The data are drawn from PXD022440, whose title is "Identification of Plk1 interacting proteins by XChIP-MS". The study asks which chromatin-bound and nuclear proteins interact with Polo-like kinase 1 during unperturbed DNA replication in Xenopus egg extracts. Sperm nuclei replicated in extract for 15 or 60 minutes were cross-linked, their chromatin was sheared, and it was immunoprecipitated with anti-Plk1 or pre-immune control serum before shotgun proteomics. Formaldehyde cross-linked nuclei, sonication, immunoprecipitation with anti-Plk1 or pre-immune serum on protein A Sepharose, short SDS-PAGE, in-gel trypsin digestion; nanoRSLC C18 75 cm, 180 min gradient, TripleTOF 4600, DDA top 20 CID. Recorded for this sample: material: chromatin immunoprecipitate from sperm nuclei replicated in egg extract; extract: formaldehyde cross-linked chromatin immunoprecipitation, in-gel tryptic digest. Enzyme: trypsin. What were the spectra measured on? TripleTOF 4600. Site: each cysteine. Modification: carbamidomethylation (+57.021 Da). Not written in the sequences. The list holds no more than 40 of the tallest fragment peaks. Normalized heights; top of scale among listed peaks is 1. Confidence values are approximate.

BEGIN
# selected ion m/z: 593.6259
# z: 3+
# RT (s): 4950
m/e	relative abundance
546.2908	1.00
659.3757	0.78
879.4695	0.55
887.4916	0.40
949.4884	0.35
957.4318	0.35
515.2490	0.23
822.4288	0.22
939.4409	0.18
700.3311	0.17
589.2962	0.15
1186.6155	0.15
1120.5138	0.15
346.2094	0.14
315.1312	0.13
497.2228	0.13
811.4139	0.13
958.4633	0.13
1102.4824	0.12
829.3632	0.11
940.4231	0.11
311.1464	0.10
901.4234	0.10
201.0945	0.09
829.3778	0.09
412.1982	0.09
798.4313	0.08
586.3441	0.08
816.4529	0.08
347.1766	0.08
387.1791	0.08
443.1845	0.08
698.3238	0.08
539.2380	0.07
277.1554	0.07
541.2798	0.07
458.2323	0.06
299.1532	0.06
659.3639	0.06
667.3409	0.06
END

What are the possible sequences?
TGLDQGQEAGYLAEAQK
Conf.: 0.99
Close rivals: none close

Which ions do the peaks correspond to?
y3 at 346.21, y5 at 546.29, y6 at 659.38, y7 at 822.43, y8 at 879.47, b5 at 515.25, b7 at 700.33, b8 at 829.36, b10 at 957.43, y4-NH3 at 458.23, b11-H2O at 1102.48, YL internal at 277.16, GQE internal at 315.13

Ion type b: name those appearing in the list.
b5, b7, b8 and b10.

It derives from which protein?
Trifunctional enzyme subunit alpha, mitochondrial (XELAEV_18028315mg, A0A974CZF0), residues 307 to 323 (not unique: other genes encoding it, 3).